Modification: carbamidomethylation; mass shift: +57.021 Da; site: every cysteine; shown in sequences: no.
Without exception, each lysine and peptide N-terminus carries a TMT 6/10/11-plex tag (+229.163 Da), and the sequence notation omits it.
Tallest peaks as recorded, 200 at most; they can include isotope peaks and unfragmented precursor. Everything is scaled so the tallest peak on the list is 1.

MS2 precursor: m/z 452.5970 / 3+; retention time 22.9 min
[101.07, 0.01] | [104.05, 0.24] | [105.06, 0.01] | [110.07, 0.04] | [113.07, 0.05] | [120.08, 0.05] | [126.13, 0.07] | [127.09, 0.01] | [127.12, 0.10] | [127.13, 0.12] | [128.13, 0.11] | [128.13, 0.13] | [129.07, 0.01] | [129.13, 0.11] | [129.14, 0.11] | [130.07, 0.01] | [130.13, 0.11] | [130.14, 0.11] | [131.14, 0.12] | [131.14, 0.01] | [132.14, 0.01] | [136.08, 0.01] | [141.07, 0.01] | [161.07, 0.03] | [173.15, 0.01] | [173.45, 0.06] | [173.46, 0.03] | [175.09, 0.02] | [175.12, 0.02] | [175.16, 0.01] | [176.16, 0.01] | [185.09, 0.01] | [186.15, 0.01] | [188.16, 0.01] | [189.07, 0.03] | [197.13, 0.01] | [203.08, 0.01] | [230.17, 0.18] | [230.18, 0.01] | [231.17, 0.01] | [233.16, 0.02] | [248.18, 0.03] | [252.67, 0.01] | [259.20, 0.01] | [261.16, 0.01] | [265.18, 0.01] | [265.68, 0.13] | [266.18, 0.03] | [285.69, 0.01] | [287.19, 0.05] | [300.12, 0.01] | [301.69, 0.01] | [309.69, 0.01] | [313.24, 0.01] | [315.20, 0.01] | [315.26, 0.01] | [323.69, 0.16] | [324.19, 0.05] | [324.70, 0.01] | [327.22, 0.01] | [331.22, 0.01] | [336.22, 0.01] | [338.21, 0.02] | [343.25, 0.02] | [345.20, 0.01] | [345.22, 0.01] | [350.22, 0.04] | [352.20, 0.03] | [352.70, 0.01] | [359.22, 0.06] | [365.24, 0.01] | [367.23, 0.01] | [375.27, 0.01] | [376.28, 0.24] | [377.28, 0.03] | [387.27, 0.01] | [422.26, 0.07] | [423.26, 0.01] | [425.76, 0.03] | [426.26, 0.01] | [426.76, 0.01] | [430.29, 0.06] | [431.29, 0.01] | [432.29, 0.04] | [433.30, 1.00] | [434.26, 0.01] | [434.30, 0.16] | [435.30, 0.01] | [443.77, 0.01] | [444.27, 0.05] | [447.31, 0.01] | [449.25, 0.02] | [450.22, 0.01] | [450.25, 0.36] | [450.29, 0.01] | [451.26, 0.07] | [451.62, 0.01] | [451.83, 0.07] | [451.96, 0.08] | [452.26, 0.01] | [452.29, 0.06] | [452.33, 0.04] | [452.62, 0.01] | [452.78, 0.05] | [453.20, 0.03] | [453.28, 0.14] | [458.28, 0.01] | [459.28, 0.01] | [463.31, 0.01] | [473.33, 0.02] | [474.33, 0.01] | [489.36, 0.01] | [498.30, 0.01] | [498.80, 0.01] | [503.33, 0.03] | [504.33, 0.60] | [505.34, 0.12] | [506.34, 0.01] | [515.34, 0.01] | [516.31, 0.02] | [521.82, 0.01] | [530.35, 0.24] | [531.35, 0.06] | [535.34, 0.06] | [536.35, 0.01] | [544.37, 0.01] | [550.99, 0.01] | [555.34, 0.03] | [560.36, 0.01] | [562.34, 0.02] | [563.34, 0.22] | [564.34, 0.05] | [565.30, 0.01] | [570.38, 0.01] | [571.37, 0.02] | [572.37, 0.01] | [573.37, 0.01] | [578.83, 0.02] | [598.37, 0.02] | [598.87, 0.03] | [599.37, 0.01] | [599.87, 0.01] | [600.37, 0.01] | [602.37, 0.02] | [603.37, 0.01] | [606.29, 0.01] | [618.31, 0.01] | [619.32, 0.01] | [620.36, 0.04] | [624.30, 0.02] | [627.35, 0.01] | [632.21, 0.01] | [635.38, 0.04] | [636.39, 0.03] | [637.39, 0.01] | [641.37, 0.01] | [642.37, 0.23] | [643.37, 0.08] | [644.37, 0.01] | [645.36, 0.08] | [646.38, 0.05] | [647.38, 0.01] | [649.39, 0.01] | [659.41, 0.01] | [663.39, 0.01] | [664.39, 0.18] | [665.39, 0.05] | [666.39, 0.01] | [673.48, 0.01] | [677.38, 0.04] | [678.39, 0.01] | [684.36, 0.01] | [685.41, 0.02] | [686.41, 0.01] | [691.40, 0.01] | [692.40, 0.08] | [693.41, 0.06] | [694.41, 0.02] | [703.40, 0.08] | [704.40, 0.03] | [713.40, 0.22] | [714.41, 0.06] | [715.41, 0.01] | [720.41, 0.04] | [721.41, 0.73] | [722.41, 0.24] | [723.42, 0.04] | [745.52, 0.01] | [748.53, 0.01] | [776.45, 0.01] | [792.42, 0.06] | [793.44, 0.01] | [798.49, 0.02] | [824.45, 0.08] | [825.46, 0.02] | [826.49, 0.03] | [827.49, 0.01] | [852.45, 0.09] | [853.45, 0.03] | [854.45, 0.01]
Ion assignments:
376.28  y1 +K
433.30  y2 +G
504.33  y3 +A
252.67  y3 2+
635.38  y4 +M
692.40  y5 +G
793.44  y6 +T
287.19  b1 +G
450.25  b2 +Y
563.34  b3 +L
664.39  b4 +T
721.41  b5 +G
852.45  b6 +M
646.38  b4-H2O
703.40  b5-H2O
259.20  a1
422.26  a2
535.34  a3
636.39  a4
693.41  a5
824.45  a6
678.39  parent 2+
101.07  internal AG-CO
129.07  internal AG
161.07  internal GM-CO
175.09  internal MA-CO
189.07  internal GM
203.08  internal MA
104.05  imm. M
136.08  imm. Y
230.17  intact tag
126.13  reporter ion
127.12  reporter ion
127.13  reporter ion
128.13  reporter ion
128.13  reporter ion
129.13  reporter ion
129.14  reporter ion
130.13  reporter ion
130.14  reporter ion
131.14  reporter ion
131.14  reporter ion
105.06  imm. M isotope
132.14  reporter ion isotope
231.17  intact tag isotope
377.28  y1 isotope
423.26  a2 isotope
434.30  y2 isotope
435.30  y2 2nd isotope
451.26  b2 isotope
505.34  y3 isotope
506.34  y3 2nd isotope
536.35  a3 isotope
564.34  b3 isotope
637.39  a4 isotope
647.38  b4-H2O isotope
665.39  b4 isotope
666.39  b4 2nd isotope
694.41  a5 isotope
704.40  b5-H2O isotope
722.41  b5 isotope
723.42  b5 2nd isotope
825.46  a6 isotope
853.45  b6 isotope
854.45  b6 2nd isotope
Sequences that fit: {"GYLTGMAGK": "99%"}
Elemental formula: C55[13C]8H104N12[15N]2O16S
Calculated mass: 1354.7685 Da
Precursor error: +0.5 ppm
Intensity explained: 64%
Cleavages seen: 8 of 8
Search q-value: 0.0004
Protein match: Arylsulfatase A (ARSA, P15289)
Observed mass: 1354.769 Da
Stretches of unproven order: none

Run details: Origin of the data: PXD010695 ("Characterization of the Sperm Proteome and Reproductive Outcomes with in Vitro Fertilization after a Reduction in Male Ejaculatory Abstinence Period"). organism=Homo sapiens. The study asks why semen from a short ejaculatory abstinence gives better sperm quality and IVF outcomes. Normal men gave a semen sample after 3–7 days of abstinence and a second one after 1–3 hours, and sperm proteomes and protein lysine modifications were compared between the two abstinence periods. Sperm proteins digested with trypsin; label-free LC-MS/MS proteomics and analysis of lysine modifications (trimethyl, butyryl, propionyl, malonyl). Recorded for this sample: material: sperm from semen; clinical group: normal. Digestion protease: trypsin. The mass spectrometer used was Orbitrap Fusion, with HCD as the fragmentation method.